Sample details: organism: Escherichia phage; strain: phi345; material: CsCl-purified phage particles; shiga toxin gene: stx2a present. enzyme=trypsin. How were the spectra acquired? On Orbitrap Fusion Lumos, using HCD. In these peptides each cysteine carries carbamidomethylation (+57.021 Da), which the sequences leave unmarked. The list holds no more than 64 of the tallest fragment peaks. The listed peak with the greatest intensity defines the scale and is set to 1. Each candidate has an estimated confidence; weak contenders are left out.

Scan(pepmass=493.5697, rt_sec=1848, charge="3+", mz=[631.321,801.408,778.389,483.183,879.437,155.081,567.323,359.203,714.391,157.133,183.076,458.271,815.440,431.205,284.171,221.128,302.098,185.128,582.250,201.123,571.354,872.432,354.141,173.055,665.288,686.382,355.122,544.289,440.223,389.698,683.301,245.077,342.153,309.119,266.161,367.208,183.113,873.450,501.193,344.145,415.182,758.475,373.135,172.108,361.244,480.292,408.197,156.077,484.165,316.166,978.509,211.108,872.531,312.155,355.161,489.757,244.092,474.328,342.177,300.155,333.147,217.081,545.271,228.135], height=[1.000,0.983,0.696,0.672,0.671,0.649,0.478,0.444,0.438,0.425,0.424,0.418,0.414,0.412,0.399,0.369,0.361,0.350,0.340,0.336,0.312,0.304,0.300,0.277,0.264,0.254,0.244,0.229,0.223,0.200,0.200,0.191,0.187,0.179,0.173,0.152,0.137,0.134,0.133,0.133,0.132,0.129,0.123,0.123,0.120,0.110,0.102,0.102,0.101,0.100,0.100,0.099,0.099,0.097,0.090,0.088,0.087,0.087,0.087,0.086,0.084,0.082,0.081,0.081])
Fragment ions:
y2 284.171
y3 431.205
y4 544.289
y5 631.321
y5(2+) 316.166
y6 778.389
y6(2+) 389.698
y7 879.437
y7(2+) 440.223
y8 978.509
y8(2+) 489.757
y10(3+) 408.197
b5 501.193
y2-H2O 266.161
y3-CH4SO 367.208
y4-CH4SO 480.292
y5-CH4SO 567.323
y6-CH4SO 714.391
y7-CH4SO 815.440
y9-H2O(2+) 545.271
b2-NH3 183.076
b4-H2O 354.141
b4-NH3 355.122
b5-H2O 483.183
b5-NH3 484.165
b6-H2O 582.250
b7-H2O 683.301
a2 172.108
internal-AGD 244.092
internal-GDE 302.098
internal-DEV 344.145
internal-AGDE 373.135
Candidate peptides: {"QAGDEVTFSIM(+15.99)HK": "99%"}
PTMs: oxidation on M11
Calculated mass: 1477.6871 Da
Precursor error: +0.1 ppm
Share of listed intensity explained: 55%
Bond coverage: 8 of 12
Precursor neutral mass: 1477.687 Da
Order not shown by the fragments: Q1-G3, D4-E5, H12-K13